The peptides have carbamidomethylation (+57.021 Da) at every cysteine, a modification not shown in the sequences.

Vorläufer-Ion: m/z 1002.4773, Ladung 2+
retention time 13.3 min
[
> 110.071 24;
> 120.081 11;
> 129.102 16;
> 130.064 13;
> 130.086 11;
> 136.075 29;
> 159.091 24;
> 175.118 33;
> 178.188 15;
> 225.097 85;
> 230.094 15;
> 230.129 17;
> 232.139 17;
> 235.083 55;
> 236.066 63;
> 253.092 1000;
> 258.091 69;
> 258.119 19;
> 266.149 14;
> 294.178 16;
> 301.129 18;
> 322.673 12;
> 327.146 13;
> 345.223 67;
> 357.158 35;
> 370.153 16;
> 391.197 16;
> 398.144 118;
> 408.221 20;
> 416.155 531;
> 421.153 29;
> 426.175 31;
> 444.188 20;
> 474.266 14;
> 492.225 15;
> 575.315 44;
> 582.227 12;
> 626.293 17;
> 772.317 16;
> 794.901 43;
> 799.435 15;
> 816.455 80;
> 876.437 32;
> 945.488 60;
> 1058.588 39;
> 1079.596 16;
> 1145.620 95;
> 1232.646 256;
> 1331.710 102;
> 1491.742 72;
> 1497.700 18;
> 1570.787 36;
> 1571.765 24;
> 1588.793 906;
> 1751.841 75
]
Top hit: DHYPCVSSLEQLTELGR (0.99)
Modifications: only the fixed ones
Formula: C85H134N24O30S
Bond coverage: 14 of 16
Observed mass: 2002.940 Da
Order not fixed by the main ion series: D1-H2, Q11-L12
Fragment assignments:
b2 253.09
y14 1588.79
b3 416.16
y11 1232.65
b3-H2O 398.14
y12 1331.71
y10 1145.62
a2 225.10
y7 816.46
y15 1751.84
y13 1491.74
PC internal 258.09
y3 345.22
y8 945.49
b2-H2O 235.08
y5 575.32
y14^2 794.90
y9 1058.59
y14-H2O 1570.79
PCV internal 357.16
y1 175.12
y15^2 876.44
Imm-Y 136.08
YPC internal 421.15
y14-NH3 1571.77
Imm-H 110.07
PCVS internal 444.19
HY internal 301.13
y2 232.14
y7-NH3 799.44
PC-CO internal 230.09
y4 474.27

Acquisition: Cell line proteomes, likely fractionated for deep coverage and in part stable isotope labelled; LC-MS/MS on Orbitrap Fusion Lumos; reprocessed with MaxQuant. The digest was prepared with trypsin. Recorded on Orbitrap Fusion Lumos.